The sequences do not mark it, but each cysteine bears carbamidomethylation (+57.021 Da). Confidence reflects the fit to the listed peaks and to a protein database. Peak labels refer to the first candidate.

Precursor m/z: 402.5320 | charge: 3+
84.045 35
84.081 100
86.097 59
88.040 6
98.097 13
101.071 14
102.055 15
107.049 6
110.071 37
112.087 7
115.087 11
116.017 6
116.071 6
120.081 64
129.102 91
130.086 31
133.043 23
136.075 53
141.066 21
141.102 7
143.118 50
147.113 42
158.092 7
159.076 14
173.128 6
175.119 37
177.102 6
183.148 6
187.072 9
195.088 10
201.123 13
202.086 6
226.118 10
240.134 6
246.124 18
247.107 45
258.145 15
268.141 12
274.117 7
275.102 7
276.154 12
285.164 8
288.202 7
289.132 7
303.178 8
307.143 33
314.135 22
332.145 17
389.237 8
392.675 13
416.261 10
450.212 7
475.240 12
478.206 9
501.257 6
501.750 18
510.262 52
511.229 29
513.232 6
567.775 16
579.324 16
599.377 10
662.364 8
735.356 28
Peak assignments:
ion	m/z
y1	175.119
y3	475.240
y5	735.356
y7^2+	510.262
y8^2+	567.775
b2	187.072
y1-17	158.092
y7-17^2+	501.750
b7-18^2+	450.212
a2	159.076
imm Q-17	84.045
imm D	88.040
imm Q	101.071
imm R-17	112.087
imm Y	136.075
Call: ADQRPYWNR (0.99)
Mods: none
Share of listed intensity explained: 24%
From protein: Calcium channel flower (AaeL_AAEL000930, A0A1S4EX95)
Protein positions: 97-105
Observed mass: 1204.574 Da
Order not fixed by the main ion series: Q3-R4, P5-Y6, W7-N8

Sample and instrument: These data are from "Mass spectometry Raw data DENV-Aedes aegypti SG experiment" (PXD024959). Species listed for the study: Aedes aegypti and Dengue virus. The peptides result from digestion with trypsin.